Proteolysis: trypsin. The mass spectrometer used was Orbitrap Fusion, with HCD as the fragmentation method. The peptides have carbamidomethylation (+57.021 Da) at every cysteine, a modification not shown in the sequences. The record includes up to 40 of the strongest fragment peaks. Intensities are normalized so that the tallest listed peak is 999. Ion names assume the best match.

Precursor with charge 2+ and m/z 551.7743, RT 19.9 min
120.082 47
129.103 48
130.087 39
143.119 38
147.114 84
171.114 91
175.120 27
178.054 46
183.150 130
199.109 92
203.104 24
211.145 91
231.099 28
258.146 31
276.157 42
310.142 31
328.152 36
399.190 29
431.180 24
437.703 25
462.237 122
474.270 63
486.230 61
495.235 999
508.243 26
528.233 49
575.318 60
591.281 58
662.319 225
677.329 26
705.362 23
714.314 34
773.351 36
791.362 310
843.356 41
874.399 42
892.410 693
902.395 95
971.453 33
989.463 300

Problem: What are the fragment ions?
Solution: 147.11 (y1+), 276.16 (y2+), 462.24 (y3+), 591.28 (y4+), 662.32 (y5+), 791.36 (y6+), 892.41 (y7+), 989.46 (y8+), 495.24 (y8++), 211.15 (b2+), 129.10 (y1-H2O+), 130.09 (y1-NH3+), 258.15 (y2-H2O+), 773.35 (y6-H2O+), 874.40 (y7-H2O+), 437.70 (y7-H2O++), 971.45 (y8-H2O+), 486.23 (y8-H2O++), 183.15 (a2+), 171.11 (int. PT-CO), 199.11 (int. PT), 203.10 (int. TE-CO), 231.10 (int. TE), 310.14 (int. PTE-H2O), 328.15 (int. PTE), 399.19 (int. PTEA), 431.18 (int. TEAE), 528.23 (int. PTEAE), 714.31 (int. PTEAEW)

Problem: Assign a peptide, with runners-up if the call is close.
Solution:
  LPTEAEWEK, confident, 99%

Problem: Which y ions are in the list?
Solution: y1, y2, y3, y4, y5, y6, y7 and y8.

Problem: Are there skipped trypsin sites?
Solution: No.

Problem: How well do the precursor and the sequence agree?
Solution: Theoretical m/z = 551.7744, thus error = -0.2 ppm.